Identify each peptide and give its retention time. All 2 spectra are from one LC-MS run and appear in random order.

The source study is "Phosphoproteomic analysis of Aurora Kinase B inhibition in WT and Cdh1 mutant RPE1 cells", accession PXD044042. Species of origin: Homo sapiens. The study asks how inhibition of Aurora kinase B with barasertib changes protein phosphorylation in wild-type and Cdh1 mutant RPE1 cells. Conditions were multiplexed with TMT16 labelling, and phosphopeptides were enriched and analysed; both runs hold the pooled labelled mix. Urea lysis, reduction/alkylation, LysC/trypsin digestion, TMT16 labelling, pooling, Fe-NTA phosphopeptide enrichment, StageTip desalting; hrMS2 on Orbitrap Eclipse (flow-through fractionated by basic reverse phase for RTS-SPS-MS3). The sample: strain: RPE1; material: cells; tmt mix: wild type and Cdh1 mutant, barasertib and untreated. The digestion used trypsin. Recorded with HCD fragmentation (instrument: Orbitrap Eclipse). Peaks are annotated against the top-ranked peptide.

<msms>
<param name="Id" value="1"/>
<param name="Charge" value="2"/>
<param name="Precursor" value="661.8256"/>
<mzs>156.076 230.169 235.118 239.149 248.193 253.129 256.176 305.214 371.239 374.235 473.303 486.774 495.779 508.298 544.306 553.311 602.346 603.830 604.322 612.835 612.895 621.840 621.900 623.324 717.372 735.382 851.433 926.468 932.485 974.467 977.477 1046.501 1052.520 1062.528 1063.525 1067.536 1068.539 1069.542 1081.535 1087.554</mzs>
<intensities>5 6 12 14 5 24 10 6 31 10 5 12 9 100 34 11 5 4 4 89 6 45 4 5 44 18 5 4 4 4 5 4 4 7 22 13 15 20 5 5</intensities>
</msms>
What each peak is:
- 156.076: y(1) +H
- 253.129: y(2) +P
- 508.298: y(4) +VR
- 623.324: y(5) +D
- 851.433: y(7) +VE
- 235.118: y(2)-H2O
- 473.303: b(2)-H3PO4
- 602.346: b(3)-H3PO4
- 717.372: b(4)-H3PO4
- 486.774: b(6)-H3PO4²⁺
- 612.835: precursor-H3PO4²⁺
- 256.176: int VR
- 305.214: whole tag
Top hit: [TMTpro]-S[Phospho]VEDVRPH - 0.99
Retention time: 9.5 min

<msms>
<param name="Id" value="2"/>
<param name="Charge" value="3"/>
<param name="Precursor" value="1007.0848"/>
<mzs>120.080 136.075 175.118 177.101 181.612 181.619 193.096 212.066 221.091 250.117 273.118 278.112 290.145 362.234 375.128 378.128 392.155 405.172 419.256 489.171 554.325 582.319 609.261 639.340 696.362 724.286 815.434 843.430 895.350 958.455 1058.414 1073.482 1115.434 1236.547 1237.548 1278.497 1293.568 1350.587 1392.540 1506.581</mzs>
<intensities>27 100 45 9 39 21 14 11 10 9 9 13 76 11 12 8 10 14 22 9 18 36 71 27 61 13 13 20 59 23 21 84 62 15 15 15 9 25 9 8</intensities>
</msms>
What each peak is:
- 175.118: y(1) +R
- 290.145: y(2) +D
- 405.172: y(3) +D
- 609.261: y(5) +GF
- 724.286: y(6) +D
- 895.350: y(8) +GN
- 1058.414: y(9) +Y
- 1115.434: y(10) +G
- 1278.497: y(11) +Y
- 1392.540: y(12) +N
- 1506.581: y(13) +N
- 362.234: b(1) +[TMTpro]-G
- 419.256: b(2) +G
- 582.319: b(3) +Y
- 639.340: b(4) +G
- 696.362: b(5) +G
- 843.430: b(6) +F
- 958.455: b(7) +D
- 1073.482: b(8) +D
- 1236.547: b(9) +Y
- 1293.568: b(10) +G
- 1350.587: b(11) +G
- 273.118: y(2)-NH3
- 554.325: a(3)
- 815.434: a(6)
- 193.096: int GY-CO
- 221.091: int GY
- 250.117: int YN-CO
- 278.112: int YN
- 378.128: int FDD
- 392.155: int YNN
- 120.080: immonium F
- 136.075: immonium Y
- 1237.548: b(9) iso1
Top hit: [TMTpro]-GGYGGFDDYGGYNNYGYGNDGFDDR - 0.99
Retention time: 58.1 min